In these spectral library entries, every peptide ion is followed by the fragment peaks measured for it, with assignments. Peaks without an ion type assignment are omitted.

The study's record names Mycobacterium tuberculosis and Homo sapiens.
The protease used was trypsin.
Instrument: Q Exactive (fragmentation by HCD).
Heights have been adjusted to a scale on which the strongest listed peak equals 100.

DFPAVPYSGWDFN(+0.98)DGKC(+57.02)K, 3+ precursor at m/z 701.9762
<pre>
169.097 100 int(PA)
235.107 59 a2
120.081 55 imm F
787.835 42 y13^2
233.128 33 int(PY-CO)
141.102 28 int(PA-CO)
268.165 26 int(PAV)
136.075 25 imm Y
129.102 19 y1-H2O
492.259 18 y4
261.123 17 int(PY)
607.285 17 y5
159.091 17 imm W
307.142 16 y2
147.113 15 y1
869.385 12 y7
1314.547 12 y11
263.102 11 b2
348.154 11 int(PYS)
778.828 10 y13-H2O^2
722.309 10 y6
360.152 9 b3
143.118 8 int(AV-CO)
984.409 8 y8
130.086 7 y1-NH3
657.778 7 y11^2
360.191 7 int(VPY)
1574.671 6 y13
431.189 6 b4
837.364 6 y14^2
171.112 6 int(AV)
739.307 5 y12^2
</pre>
Confidence: 0.99

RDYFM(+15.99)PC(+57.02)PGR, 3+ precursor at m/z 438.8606
<pre>
120.081 100 imm F
582.266 96 b4
586.275 81 y5
329.192 78 y3
554.271 66 a4
435.197 61 b3
175.119 54 y1
136.075 49 imm Y
272.134 33 b2
312.166 30 y3-NH3
417.528 21 p-CH4SO^3
230.095 16 int(PC(+57.02)-CO)
489.221 14 y4
158.092 14 y1-NH3
407.202 14 a3
729.297 13 b5
258.090 12 int(PC(+57.02))
665.302 12 b5-CH4SO
133.043 12 imm C(cam)
112.087 11 imm R-NH3
127.086 9 int(PG-CO)
155.081 9 int(PG)
215.114 8 y2-NH3
255.108 7 b2-NH3
157.108 6 y1-H2O
232.140 6 y2
472.195 5 y4-NH3
569.248 4 y5-NH3
</pre>
Confidence: 0.99

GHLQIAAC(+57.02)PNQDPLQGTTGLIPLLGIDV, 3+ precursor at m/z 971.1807
<pre>
233.113 100 y2
851.417 95 b8
381.248 77 int(GLIP)
726.440 65 y7
455.186 65 int(PNQD)
691.388 50 b7
324.227 49 int(LIP)
609.360 48 int(PLLGID)
1037.014 43 b20^2
549.315 36 b5
1305.595 36 b12
286.139 36 int(GID)
620.351 34 b6
399.224 32 int(LGID)
339.202 30 int(PLQ)
494.332 28 int(PLLGI)
436.229 25 b4
1093.557 24 b21^2
980.455 22 b19^2
195.088 20 b2
516.299 18 y5
133.043 17 imm C(cam)
308.170 17 b3
101.071 16 imm Q
284.195 16 int(GLI)
215.102 16 y2-H2O
1028.500 16 b20-NH3^2
118.086 15 y1
110.071 15 imm H
</pre>
Confidence: 0.99